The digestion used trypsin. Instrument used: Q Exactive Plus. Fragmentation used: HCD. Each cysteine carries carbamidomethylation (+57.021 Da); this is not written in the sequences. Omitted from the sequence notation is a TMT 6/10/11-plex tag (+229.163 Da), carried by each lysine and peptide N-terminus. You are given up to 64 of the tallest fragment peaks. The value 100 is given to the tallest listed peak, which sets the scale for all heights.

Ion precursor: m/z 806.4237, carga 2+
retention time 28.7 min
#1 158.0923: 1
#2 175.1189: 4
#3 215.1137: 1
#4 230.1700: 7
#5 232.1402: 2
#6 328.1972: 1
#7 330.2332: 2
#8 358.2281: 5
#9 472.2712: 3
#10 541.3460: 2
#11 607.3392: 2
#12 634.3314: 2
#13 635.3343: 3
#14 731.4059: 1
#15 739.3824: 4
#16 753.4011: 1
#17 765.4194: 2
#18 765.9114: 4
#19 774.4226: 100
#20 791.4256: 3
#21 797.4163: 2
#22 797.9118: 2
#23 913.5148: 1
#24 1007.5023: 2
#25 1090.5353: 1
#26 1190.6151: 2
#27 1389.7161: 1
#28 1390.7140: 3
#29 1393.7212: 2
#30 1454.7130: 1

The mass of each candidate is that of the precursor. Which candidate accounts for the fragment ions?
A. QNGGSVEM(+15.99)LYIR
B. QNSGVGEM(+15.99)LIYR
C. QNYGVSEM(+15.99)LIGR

C = QNYGVSEM(+15.99)LIGR. The number of matched b and y ions is 3 for A, 3 for B and 7 for C.

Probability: 99%
Fragment annotation: 175.1189 (y1), 232.1402 (y2), 358.2281 (b1), 472.2712 (b2), 635.3343 (b3), 791.4256 (b5), 1007.5023 (b7), 158.0923 (y1-NH3), 215.1137 (y2-NH3), 328.1972 (y3-NH3), 541.3460 (y5-CH4SO), 913.5148 (y9-CH4SO), 1190.6151 (y11-CH4SO), 1090.5353 (b8-CH4SO), 330.2332 (a1), 607.3392 (a3), 774.4226 (precursor-CH4SO++), 797.4163 (precursor-H2O++), 797.9118 (precursor-NH3++), 230.1700 (tag ion)